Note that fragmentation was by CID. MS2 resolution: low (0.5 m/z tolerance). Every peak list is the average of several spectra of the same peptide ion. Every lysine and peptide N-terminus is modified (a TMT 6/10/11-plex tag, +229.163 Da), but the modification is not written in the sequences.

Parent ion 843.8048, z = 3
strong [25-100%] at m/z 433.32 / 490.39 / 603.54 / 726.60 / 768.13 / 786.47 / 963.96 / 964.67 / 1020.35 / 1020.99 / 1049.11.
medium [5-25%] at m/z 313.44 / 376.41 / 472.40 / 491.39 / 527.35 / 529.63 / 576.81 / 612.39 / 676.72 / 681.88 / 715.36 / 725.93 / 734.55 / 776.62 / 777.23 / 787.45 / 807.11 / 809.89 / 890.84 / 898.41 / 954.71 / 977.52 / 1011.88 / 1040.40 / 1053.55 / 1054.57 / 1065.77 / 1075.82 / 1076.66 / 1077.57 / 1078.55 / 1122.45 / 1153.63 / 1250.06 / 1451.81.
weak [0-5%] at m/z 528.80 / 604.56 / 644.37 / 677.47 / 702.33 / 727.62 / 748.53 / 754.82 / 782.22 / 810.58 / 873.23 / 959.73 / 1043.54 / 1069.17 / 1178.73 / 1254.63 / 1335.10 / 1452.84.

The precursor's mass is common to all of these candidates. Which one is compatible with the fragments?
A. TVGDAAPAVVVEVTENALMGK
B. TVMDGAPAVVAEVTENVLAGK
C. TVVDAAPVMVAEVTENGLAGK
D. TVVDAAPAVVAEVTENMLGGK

The answer is D. For the b and y ions, the match counts are 7 for A, 4 for B, 6 for C and 14 for D.

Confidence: 99%
Identified fragments:
376.41,y1+
433.32,y2+
490.39,y3+
734.55,y5+
977.52,y7+
644.37,b4+
715.36,b5+
786.47,b6+
954.71,b8+
1053.55,b9+
527.35,b9++
576.81,b10++
612.39,b11++
676.72,b12++
1451.81,b13+
726.60,b13++
777.23,b14++
963.96,b17++
1020.35,b18++
1049.11,b19++
1077.57,b20++
472.40,y3-H2O+
768.13,b14-H2O++
1011.88,b18-H2O++
603.54,y4+ or b11-H2O++
491.39,y3+ iso1
787.45,b6+ iso1
1054.57,b9+ iso1
1452.84,b13+ iso1